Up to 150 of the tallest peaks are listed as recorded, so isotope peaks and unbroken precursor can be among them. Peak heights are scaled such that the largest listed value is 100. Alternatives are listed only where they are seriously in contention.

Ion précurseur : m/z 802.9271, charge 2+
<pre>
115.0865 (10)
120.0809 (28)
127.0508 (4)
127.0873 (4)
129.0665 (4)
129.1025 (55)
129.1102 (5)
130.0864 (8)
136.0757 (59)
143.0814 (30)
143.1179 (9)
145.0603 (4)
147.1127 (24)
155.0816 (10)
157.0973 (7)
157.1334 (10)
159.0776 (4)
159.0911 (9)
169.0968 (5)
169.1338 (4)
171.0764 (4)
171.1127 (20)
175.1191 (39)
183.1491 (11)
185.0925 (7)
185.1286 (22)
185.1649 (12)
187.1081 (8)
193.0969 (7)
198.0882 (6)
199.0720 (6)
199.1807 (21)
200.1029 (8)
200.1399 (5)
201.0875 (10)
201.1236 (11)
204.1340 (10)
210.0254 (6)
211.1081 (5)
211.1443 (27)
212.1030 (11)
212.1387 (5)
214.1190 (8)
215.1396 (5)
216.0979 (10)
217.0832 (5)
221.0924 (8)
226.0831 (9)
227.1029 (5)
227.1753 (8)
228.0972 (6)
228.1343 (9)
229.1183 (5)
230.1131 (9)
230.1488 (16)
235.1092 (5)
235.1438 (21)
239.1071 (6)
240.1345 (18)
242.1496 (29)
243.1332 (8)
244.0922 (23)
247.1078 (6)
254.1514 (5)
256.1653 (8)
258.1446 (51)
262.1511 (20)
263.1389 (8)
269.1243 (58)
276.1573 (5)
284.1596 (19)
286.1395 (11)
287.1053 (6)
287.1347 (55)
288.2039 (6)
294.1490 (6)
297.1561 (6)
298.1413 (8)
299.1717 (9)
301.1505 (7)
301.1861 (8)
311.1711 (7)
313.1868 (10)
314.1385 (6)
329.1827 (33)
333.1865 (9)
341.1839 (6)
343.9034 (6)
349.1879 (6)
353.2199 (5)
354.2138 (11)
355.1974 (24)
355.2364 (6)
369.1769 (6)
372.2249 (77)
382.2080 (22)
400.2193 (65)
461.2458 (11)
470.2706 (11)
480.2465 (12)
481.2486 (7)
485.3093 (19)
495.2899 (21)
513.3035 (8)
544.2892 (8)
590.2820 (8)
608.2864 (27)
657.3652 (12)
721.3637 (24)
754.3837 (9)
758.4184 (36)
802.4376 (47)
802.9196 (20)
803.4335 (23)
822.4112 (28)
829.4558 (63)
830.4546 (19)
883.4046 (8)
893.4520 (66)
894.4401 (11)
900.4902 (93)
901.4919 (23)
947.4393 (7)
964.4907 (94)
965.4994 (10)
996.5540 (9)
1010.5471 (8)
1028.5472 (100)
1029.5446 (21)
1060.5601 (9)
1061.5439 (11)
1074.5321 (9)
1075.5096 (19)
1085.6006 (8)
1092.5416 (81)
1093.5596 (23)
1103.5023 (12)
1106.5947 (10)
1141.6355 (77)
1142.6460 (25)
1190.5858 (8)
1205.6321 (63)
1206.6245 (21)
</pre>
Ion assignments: 175.1191 is y1; 262.1511 is y2; 333.1865 is y3; 461.2458 is y4; 608.2864 is y5; 721.3637 is y6; 822.4112 is y7; 893.4520 is y8; 964.4907 is y9; 1092.5416 is y10; 1205.6321 is y11; 143.0814 is b2; 230.1131 is b3; 287.1347 is b4; 400.2193 is b5; 513.3035 is b6; 657.3652 is y6-CH4SO; 758.4184 is y7-CH4SO; 829.4558 is y8-CH4SO; 900.4902 is y9-CH4SO; 1028.5472 is y10-CH4SO; 1074.5321 is y10-H2O; 1075.5096 is y10-NH3; 1141.6355 is y11-CH4SO; 212.1030 is b3-H2O; 269.1243 is b4-H2O; 382.2080 is b5-H2O; 495.2899 is b6-H2O; 115.0865 is a2; 372.2249 is a5; 485.3093 is a6; 802.9196 is prec++; 198.0882 is ASG-H2O internal; 216.0979 is ASG internal; 240.1345 is SGI-H2O internal; 258.1446 is SGI internal; 313.1868 is LQA internal; 329.1827 is ASGI internal; 355.2364 is ILQ internal; 830.4546 is y8-CH4SO isotope; 901.4919 is y9-CH4SO isotope; 965.4994 is y9 isotope; 1029.5446 is y10-CH4SO isotope; 1142.6460 is y11-CH4SO isotope
Best candidate: AASGILQAATLM[+15.9949]QASR (99%)
Formula: C66H117N21O23S
Matched intensity: 58%
Bonds covered: 14 of 15
Neutral mass: 1603.840 Da

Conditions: The sample was taken from Phaeocystis antarctica. Digestion: trypsin. MS used: Q Exactive.